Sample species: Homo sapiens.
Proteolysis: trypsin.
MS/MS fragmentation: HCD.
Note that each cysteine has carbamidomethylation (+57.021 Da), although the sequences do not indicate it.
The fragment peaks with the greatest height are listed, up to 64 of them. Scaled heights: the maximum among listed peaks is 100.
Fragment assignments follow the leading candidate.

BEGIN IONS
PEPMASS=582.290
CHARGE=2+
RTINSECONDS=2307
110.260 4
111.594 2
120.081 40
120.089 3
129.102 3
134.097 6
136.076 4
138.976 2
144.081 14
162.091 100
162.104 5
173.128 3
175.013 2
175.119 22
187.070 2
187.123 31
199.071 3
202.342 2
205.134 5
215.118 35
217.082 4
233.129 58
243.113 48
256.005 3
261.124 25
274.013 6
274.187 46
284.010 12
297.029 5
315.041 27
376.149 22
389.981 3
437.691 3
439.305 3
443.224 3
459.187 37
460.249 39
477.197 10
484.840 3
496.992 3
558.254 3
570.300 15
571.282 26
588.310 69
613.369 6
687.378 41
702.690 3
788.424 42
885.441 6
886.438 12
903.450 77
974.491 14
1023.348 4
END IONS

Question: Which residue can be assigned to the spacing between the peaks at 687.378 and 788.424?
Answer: The spacing comes out at 101.046. That corresponds to threonine (T), residue mass 101.048.

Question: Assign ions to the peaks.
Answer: 175.12 -> y1; 274.19 -> y2; 460.25 -> y4; 588.31 -> y5; 687.38 -> y6; 788.42 -> y7; 903.45 -> y8; 974.49 -> y9; 261.12 -> b2; 376.15 -> b3; 477.20 -> b4; 443.22 -> y4-NH3; 570.30 -> y5-H2O; 571.28 -> y5-NH3; 885.44 -> y8-H2O; 243.11 -> b2-H2O; 459.19 -> b4-H2O; 558.25 -> b5-H2O; 162.09 -> a1; 233.13 -> a2; 187.07 -> int AD; 199.07 -> int DT-H2O; 217.08 -> int DT; 120.08 -> immonium F

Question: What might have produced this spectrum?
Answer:
1. [+42.0106]-FADTVQGEVR (99%)

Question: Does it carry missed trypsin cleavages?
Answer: No missed sites.

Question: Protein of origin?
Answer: Ketimine reductase mu-crystallin (CRYM, Q14894), residues 177 to 186.

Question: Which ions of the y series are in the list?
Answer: y1, y2, y4, y5, y6, y7, y8 and y9.

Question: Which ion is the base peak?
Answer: m/z: 162.091 | Ion: a1 | Description: the first residue (F), charge 1+, minus CO